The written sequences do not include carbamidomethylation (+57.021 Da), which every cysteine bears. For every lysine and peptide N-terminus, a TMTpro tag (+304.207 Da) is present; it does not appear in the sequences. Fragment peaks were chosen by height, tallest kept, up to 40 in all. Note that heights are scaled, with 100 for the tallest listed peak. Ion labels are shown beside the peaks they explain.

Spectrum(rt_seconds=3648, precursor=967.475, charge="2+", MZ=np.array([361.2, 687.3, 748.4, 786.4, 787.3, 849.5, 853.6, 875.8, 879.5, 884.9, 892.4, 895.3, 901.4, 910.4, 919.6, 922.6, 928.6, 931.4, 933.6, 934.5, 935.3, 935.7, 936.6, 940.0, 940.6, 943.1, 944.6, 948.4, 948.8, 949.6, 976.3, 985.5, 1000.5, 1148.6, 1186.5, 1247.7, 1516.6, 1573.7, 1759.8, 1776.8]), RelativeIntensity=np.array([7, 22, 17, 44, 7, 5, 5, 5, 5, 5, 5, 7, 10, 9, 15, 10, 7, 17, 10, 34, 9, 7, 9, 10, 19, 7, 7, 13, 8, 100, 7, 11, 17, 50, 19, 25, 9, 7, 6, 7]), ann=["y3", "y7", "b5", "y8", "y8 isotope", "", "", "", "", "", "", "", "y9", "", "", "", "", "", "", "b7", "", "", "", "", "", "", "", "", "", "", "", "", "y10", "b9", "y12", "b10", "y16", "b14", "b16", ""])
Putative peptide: LGSADADVDVPGGDADR (99%)
Cleavages seen: 8 of 16
Protein: Uncharacterized protein (KY5_5915, A0A291QHL0)
Species: Streptomyces formicae
Measured neutral mass: 1932.935 Da

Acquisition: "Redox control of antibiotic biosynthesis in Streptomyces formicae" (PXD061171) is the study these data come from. Sample species: Streptomyces formicae. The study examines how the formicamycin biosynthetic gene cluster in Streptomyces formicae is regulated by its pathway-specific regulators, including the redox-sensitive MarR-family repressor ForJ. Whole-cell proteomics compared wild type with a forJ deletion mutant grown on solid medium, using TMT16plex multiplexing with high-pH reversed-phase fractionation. Conditions of this sample: material: whole-cell biomass; medium: SFM agar; time: 5 days growth. Proteins were subjected to digestion with trypsin. Precursors were fragmented using CID; instrument: Orbitrap Eclipse. Fragments were measured at unit resolution, so match them within 0.5 m/z.